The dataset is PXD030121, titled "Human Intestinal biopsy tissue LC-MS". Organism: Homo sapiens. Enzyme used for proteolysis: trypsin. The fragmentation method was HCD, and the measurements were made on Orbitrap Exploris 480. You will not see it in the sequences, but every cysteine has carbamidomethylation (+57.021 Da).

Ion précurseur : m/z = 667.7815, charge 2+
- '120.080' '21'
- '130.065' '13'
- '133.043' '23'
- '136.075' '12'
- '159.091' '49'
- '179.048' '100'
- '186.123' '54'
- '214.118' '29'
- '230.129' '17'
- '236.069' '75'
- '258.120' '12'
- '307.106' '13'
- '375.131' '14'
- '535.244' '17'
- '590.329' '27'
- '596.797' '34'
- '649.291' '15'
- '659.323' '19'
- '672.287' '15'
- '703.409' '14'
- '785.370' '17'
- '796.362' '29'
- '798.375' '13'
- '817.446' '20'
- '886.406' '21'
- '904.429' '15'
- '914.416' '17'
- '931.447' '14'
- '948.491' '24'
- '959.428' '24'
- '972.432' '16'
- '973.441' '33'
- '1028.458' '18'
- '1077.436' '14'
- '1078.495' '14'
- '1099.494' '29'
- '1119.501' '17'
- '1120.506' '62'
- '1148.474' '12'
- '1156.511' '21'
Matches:
- WANYHLENAGC (confidence 99%)
Share of listed intensity explained: 44% | Bonds covered: 8 of 10 | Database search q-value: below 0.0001 | From protein: Plastin-2 (LCP1, P13796) | Residues: 273-283 | Protein's organism: Homo sapiens | Order not fixed by the main ion series: N3-H5
Fragment ions:
- '120.080' '21' (n/a)
- '130.065' '13' (n/a)
- '133.043' '23' (C(cam) immonium)
- '136.075' '12' (Y immonium)
- '159.091' '49' (W immonium)
- '179.048' '100' (y1)
- '186.123' '54' (n/a)
- '214.118' '29' (n/a)
- '230.129' '17' (a2)
- '236.069' '75' (y2)
- '258.120' '12' (b2)
- '307.106' '13' (y3)
- '375.131' '14' (n/a)
- '535.244' '17' (n/a)
- '590.329' '27' (n/a)
- '596.797' '34' (n/a)
- '649.291' '15' (n/a)
- '659.323' '19' (n/a)
- '672.287' '15' (b5)
- '703.409' '14' (n/a)
- '785.370' '17' (b6)
- '796.362' '29' (n/a)
- '798.375' '13' (n/a)
- '817.446' '20' (n/a)
- '886.406' '21' (n/a)
- '904.429' '15' (n/a)
- '914.416' '17' (b7)
- '931.447' '14' (n/a)
- '948.491' '24' (n/a)
- '959.428' '24' (n/a)
- '972.432' '16' (n/a)
- '973.441' '33' (n/a)
- '1028.458' '18' (b8)
- '1077.436' '14' (y9)
- '1078.495' '14' (n/a)
- '1099.494' '29' (b9)
- '1119.501' '17' (n/a)
- '1120.506' '62' (n/a)
- '1148.474' '12' (y10)
- '1156.511' '21' (b10)